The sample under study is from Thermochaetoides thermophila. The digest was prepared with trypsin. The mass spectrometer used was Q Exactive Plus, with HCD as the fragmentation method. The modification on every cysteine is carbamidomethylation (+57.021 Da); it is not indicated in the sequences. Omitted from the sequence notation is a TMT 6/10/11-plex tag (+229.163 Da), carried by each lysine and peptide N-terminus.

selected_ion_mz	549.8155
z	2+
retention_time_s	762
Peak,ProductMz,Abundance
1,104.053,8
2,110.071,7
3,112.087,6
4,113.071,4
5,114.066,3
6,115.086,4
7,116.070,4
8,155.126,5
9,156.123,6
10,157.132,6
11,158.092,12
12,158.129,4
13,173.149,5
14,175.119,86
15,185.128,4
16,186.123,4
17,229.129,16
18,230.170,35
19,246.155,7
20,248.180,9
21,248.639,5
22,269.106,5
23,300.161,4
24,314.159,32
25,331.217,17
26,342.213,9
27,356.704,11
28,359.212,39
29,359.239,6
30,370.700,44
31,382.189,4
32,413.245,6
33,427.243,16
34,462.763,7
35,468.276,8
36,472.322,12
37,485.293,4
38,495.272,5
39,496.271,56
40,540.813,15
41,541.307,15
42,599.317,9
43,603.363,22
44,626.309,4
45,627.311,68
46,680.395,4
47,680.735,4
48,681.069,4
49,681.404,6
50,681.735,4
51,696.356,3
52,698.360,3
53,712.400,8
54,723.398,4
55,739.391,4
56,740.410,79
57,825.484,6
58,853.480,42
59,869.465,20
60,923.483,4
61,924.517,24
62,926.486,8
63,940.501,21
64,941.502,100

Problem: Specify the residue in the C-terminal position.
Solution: Arginine, written R.

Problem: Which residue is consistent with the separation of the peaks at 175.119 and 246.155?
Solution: For a gap of 71.036, the match is alanine (A), with residue mass 71.037.

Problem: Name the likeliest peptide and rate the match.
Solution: EHMLLAR
Confidence: 99%
Other contenders: none found

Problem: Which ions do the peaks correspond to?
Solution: y1 at 175.12, y2 at 246.16, y3 at 359.24, y4 at 472.32, y5 at 603.36, b1 at 359.21, b2 at 496.27, b3 at 627.31, b4 2+ at 370.70, b5 at 853.48, b5 2+ at 427.24, b6 at 924.52, b6 2+ at 462.76, y1-NH3 at 158.09, y2-NH3 at 229.13, y3-NH3 at 342.21, y6-NH3 at 723.40, a1 at 331.22, a2 at 468.28, a3 at 599.32, a5 at 825.48, parent-H2O 2+ at 540.81, parent-NH3 2+ at 541.31, int. LA-CO at 157.13, int. LA at 185.13, int. HM at 269.11, int. HML at 382.19, int. HMLL at 495.27, imm. M at 104.05, imm. H at 110.07, imm. R-NH3 at 112.09, whole tag at 230.17

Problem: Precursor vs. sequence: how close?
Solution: Referenced to the computed m/z of 549.8182, the error is -4.9 ppm.

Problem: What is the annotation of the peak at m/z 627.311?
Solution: The ion b3 gives the peak at m/z 627.311; it corresponds to the first 3 residues (EHM), charge 1+.

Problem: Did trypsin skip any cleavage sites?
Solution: No missed cleavages.